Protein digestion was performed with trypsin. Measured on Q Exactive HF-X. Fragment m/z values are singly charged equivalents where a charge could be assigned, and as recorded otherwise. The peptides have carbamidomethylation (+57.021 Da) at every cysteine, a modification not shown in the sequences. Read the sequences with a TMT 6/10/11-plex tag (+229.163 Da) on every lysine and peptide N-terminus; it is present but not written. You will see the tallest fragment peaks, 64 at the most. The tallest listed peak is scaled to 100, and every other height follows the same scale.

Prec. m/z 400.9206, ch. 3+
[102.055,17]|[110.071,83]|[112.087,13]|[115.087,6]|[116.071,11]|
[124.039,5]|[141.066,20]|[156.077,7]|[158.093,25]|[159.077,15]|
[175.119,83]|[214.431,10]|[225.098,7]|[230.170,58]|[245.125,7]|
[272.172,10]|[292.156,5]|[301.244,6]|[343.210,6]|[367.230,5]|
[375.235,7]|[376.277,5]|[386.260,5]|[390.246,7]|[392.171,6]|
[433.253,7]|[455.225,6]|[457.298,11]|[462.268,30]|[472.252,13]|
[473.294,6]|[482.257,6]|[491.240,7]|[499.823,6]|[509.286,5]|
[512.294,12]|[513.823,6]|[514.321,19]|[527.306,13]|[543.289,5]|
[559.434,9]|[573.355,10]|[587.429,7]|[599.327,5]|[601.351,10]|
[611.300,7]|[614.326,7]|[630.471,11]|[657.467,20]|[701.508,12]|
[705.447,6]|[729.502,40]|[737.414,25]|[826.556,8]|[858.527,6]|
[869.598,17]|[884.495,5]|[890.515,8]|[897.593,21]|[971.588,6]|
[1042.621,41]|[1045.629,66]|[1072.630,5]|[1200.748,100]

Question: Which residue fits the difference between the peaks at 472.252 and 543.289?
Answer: Observed difference: 71.037. Matching residue: alanine (A). Residue mass: 71.037.

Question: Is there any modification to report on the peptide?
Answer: No.

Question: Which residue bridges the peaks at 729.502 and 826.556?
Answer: Measured gap 97.054 versus residue mass 97.053: a match to proline (P).

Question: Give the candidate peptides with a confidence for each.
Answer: KAAPAER
Confidence: 0.99
Other candidates: none in contention

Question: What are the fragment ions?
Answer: immonium E (102.055), immonium R-NH3 (112.087), y1-NH3 (158.093), y1 (175.119), whole tag (230.170), y4-NH3 (455.225), y4 (472.252), b6++ (513.823), y5 (543.289), a1 (559.434), b1 (587.429), y6 (614.326), a2 (630.471), a3 (701.508), b3 (729.502), b4 (826.556), a5 (869.598), b5 (897.593), parent (1200.748)

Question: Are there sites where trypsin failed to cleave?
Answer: Missed sites: 1, after K1.

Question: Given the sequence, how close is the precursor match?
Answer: The expected m/z is 400.9203, making the error +0.6 ppm.

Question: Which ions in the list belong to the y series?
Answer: y1, y4, y5 and y6.